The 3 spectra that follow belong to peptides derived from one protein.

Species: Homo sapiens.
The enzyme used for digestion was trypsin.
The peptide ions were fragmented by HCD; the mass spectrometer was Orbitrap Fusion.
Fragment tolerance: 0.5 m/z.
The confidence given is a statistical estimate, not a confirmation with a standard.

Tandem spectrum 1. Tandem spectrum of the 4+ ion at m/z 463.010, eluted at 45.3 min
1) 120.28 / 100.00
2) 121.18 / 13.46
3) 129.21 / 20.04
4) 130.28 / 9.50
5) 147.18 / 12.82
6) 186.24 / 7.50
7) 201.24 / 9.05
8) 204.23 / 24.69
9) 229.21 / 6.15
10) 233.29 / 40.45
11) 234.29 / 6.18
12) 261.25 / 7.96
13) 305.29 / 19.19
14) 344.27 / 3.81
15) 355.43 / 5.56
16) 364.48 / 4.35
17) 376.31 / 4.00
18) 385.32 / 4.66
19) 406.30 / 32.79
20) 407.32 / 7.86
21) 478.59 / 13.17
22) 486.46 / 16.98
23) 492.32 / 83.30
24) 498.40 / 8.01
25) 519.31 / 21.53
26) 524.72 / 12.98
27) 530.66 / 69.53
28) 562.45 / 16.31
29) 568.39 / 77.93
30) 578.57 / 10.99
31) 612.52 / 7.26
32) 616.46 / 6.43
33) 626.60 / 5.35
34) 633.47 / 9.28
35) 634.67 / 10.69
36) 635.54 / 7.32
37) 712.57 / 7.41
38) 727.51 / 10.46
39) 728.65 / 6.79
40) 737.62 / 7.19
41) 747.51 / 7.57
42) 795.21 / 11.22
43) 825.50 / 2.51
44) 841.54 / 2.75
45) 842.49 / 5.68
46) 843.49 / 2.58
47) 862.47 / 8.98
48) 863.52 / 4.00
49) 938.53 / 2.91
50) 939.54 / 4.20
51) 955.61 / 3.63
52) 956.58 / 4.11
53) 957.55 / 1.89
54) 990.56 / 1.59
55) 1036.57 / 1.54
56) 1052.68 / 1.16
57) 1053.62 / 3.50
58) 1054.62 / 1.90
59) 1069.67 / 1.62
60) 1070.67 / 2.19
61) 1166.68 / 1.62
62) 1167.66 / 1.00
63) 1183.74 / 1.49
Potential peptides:
- FLDIRLTKDNNLTTGK (near certain, 99%)
Annotation: immonium F at 120.28 | y1-H2O at 129.21 | y1 at 147.18 | y2-H2O at 186.24 | y2 at 204.23 | a2 at 233.29 | b2 at 261.25 | y3 at 305.29 | b3 at 376.31 | y4 at 406.30 | y4 13C at 407.32 | y13 3+ at 492.32 | y5 at 519.31 | y14 3+ at 530.66 | y15 3+ or b15 3+ at 568.39 | y6-NH3 at 616.46 | y6 at 633.47 | y13 2+ at 737.62 | y7 at 747.51 | y14 2+ at 795.21 | b7-H2O at 841.54 | y8 at 862.47 | y8 13C at 863.52 | y9 at 990.56

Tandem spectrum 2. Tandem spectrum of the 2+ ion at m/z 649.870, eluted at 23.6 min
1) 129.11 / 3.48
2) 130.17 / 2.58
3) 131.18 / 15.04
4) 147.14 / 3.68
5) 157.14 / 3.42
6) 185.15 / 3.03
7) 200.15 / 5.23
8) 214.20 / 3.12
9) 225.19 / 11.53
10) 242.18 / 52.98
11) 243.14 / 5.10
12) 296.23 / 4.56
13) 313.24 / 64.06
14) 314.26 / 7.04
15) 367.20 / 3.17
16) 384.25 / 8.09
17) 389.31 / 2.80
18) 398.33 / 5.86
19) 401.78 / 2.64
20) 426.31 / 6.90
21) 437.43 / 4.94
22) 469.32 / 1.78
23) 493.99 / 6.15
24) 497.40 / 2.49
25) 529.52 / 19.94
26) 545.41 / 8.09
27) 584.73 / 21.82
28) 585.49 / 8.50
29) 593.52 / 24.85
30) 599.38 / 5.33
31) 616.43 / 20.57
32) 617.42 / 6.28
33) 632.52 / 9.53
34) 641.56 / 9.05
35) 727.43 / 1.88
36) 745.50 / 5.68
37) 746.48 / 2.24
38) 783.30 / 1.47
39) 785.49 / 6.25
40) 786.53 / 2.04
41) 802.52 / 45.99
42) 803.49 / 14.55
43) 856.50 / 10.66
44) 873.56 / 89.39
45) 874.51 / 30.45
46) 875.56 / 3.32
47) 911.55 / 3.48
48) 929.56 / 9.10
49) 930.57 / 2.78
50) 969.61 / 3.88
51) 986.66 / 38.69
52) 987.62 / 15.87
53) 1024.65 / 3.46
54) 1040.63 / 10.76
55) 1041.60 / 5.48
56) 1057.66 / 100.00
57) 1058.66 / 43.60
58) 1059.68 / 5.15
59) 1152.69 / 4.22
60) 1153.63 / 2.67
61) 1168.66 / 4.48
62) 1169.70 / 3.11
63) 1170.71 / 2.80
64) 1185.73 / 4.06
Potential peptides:
- IQAIAWARNQK (near certain, 99%)
Annotation: y1-H2O at 129.11 | y1 at 147.14 | a2 at 214.20 | b2-NH3 at 225.19 | b2 at 242.18 | b3-NH3 at 296.23 | b3 at 313.24 | y3 at 389.31 | a4 at 398.33 | y6 2+ at 401.78 | b4 at 426.31 | y7 2+ at 437.43 | y8 2+ at 493.99 | b5 at 497.40 | y9 2+ at 529.52 | y4 at 545.41 | y10 2+ at 593.52 | y5-NH3 at 599.38 | y5 at 616.43 | y5 13C at 617.42 | y6-NH3 at 785.49 | y6-NH3 13C at 786.53 | y6 at 802.52 | y6 13C at 803.49 | y7-NH3 at 856.50 | y7 at 873.56 | y7 13C at 874.51 | y8-NH3 at 969.61 | y8 at 986.66 | y8 13C at 987.62 | b9 at 1024.65 | y9-NH3 at 1040.63 | y9-NH3 13C at 1041.60 | y9 at 1057.66 | y9 13C at 1058.66 | b10 at 1152.69 | b10 13C at 1153.63 | y10-NH3 at 1168.66 | y10-NH3 13C at 1169.70 | y10 at 1185.73

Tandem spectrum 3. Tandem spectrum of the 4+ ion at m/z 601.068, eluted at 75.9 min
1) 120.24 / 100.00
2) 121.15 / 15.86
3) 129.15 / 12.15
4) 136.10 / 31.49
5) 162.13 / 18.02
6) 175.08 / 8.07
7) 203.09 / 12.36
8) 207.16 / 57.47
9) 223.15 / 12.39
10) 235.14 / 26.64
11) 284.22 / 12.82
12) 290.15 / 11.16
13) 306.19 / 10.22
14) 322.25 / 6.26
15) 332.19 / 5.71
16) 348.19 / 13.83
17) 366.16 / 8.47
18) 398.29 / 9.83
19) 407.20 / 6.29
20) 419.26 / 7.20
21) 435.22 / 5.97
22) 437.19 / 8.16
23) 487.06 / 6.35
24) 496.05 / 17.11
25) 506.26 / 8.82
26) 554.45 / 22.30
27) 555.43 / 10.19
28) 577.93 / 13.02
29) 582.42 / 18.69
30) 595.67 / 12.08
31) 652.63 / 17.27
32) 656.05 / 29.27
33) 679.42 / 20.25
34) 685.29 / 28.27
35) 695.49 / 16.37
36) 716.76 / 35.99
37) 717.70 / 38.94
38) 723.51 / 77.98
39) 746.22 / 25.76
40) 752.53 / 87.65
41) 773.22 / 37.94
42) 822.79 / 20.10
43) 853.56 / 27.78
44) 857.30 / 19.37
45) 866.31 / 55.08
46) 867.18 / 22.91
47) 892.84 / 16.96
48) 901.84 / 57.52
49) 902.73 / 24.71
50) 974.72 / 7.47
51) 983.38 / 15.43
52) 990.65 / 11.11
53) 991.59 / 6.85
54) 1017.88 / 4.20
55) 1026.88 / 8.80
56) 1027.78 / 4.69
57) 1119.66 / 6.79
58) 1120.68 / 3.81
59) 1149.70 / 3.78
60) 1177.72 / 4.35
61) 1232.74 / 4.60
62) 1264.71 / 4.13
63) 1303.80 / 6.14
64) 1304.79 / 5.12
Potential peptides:
- FSDSYASVIKALEHSALAINHK (near certain, 99%)
Annotation: immonium F at 120.24 | y1-H2O at 129.15 | immonium Y at 136.10 | a2 at 207.16 | b2 at 235.14 | y2 at 284.22 | a3 at 322.25 | b3-H2O at 332.19 | y6 2+ at 348.19 | y3 at 398.29 | b4-H2O at 419.26 | b4 at 437.19 | y9 2+ at 496.05 | y16 3+ at 577.93 | y5 at 582.42 | y12 2+ at 652.63 | y18 3+ at 656.05 | y6 at 695.49 | y13 2+ at 716.76 | y20 3+ at 723.51 | b21 3+ or y21 3+ at 752.53 | y14 2+ at 773.22 | y15 2+ at 822.79 | y8 at 853.56 | b8 or y16-H2O 2+ at 857.30 | y16 2+ at 866.31 | y17 2+ at 901.84 | y18 2+ at 983.38 | y9 at 990.65 | y9 13C at 991.59 | y19 2+ at 1026.88 | y10 at 1119.66 | y10 13C at 1120.68 | y11 at 1232.74 | b12-H2O at 1264.71 | y12 at 1303.80 | y12 13C at 1304.79

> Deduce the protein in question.
CTP synthase 1 (CTPS1, P17812).

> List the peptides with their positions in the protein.
FLDIRLTKDNNLTTGK (77-92), FSDSYASVIKALEHSALAINHK (310-331), IQAIAWARNQK (382-392).

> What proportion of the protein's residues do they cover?
Of 591 residues, they cover 49 (8%).